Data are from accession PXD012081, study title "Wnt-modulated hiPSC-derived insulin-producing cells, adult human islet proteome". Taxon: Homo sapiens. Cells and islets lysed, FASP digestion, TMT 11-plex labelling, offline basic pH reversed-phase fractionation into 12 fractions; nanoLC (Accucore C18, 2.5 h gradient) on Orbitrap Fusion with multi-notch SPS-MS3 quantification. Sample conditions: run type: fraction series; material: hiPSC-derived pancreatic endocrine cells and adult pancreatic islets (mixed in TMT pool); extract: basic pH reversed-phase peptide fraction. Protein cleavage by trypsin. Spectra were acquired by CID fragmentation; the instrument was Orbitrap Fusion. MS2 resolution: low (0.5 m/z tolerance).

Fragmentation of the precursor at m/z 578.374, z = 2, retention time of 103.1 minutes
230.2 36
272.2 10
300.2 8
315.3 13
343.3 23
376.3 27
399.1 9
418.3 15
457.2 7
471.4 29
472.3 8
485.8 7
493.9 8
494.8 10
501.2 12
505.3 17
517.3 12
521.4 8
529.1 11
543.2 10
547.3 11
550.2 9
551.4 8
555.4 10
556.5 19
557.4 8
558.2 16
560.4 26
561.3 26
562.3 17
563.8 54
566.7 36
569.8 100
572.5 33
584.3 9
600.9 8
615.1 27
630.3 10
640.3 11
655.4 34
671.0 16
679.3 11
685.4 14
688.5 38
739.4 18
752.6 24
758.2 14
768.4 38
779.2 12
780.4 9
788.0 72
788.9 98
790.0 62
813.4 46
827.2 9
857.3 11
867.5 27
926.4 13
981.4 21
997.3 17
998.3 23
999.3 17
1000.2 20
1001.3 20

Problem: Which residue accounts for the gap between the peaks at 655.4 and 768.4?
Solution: Observed 113.0, residue mass 113.1, matched to leucine or isoleucine (L/I).

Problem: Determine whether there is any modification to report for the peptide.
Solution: Yes, report a TMT 6/10/11-plex tag on the N-terminus.

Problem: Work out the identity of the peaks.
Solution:
501.2,y(4)
572.5,y(5)
685.4,y(6)
813.4,y(7)
343.3,b(1)
471.4,b(2)
584.3,b(3)
655.4,b(4)
768.4,b(5)
867.5,b(6)
272.2,y(2)-NH3
315.3,a(1)
472.3,b(2) isotope

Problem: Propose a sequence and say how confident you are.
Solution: [+229.1629]-LQLALVNR 0.99

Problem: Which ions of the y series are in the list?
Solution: y4, y5, y6 and y7.

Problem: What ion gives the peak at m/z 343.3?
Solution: m/z 343.3 is labelled b(1), which refers to the first residue (L), charge 1+.

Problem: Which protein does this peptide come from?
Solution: Histone-lysine N-methyltransferase SETMAR (SETMAR, Q53H47), residues 573 to 580.